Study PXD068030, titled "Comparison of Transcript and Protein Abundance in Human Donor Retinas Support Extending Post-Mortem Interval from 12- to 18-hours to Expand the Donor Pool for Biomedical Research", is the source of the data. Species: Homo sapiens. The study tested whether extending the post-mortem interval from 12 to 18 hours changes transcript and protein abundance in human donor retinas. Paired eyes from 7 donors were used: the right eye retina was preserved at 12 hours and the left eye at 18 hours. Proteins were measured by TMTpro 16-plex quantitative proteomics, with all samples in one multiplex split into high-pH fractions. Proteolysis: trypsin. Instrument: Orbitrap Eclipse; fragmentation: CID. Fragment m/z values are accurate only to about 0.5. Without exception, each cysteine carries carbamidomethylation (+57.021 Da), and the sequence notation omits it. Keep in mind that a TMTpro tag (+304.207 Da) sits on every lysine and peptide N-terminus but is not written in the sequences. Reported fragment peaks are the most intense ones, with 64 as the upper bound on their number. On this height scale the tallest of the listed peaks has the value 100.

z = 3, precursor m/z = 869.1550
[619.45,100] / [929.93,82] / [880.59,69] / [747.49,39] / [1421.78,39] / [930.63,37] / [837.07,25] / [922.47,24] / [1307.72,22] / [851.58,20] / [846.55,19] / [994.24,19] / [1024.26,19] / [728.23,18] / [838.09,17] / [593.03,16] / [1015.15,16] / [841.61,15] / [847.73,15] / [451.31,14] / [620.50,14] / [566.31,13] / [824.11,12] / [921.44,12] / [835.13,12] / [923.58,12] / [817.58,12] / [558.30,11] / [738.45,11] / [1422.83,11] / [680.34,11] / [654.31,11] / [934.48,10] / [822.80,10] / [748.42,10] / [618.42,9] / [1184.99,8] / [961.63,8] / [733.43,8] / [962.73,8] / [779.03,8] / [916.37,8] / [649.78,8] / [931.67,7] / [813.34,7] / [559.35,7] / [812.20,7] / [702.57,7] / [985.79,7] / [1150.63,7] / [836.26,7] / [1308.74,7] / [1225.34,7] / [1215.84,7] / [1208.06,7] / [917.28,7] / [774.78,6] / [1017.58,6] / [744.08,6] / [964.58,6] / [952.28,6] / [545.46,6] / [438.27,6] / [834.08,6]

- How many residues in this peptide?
  Its length is 18 residues.

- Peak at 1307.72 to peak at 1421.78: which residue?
  The observed gap, 114.06, agrees with the residue mass of asparagine (N), 114.04.

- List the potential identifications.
  IDAENSPYLNPQLVQPAK
Reliability: secure
Other possibilities: none close

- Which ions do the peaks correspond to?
  y1 451.31; y8^2+ 593.03; y3 619.45; y3 M+1 620.50; y9^2+ 649.78; b9^2+ 654.31; b10-18^2+ 702.57; b4 733.43; y4 747.49; y4 M+1 748.42; y11-18^2+ 779.03; b12^2+ 824.11; y5 846.55; b14^2+ 929.93; b6 934.48; b15^2+ 994.24; b9 1307.72; b9 M+1 1308.74; b10 1421.78; b10 M+1 1422.83

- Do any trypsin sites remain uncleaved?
  None were missed.

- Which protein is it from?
  Estrogen-related receptor gamma (ESRRG, P62508), residues 214 to 231.